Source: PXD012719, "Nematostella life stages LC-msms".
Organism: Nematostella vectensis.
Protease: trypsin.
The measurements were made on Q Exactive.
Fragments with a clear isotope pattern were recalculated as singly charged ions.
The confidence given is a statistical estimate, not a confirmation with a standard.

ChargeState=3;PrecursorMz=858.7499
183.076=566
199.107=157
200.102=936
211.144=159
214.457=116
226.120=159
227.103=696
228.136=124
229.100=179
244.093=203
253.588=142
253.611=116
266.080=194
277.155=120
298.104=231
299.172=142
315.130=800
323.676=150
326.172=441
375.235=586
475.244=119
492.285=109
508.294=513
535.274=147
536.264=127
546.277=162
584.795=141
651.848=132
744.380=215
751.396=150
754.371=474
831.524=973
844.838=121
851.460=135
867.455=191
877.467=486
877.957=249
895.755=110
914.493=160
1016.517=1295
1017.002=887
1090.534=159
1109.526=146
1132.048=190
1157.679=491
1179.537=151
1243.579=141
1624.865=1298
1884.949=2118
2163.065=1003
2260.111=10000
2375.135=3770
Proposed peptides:
* AQDPMFMEPLREYVLYTDSIR (very high)
Theoretical neutral mass: 2573.2294 Da | Precursor mass error: -0.6 ppm | Share of listed intensity explained: 78% | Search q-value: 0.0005 | From protein: PX domain-containing protein (NEMVEDRAFT_v1g87802, A7RNQ3) | Precursor neutral mass: 2573.228 Da | Order taken from the database: A1-Q2, P9-V14, Y16-D18, S19-R21
Marked peaks: b2-17 at 183.076, EP-28 internal at 199.107, b2 at 200.102, PL internal at 211.144, EP internal at 227.103, PM internal at 229.100, QD internal at 244.093, LY internal at 277.155, b3-17 at 298.104, b3 at 315.130, y3 at 375.235, y6 at 754.371, y7 at 867.455, y14(2+) at 877.467, y16(2+) at 1016.517, y20-17(2+) at 1243.579, y13 at 1624.865, y15 at 1884.949, y17 at 2163.065, y18 at 2260.111, y19 at 2375.135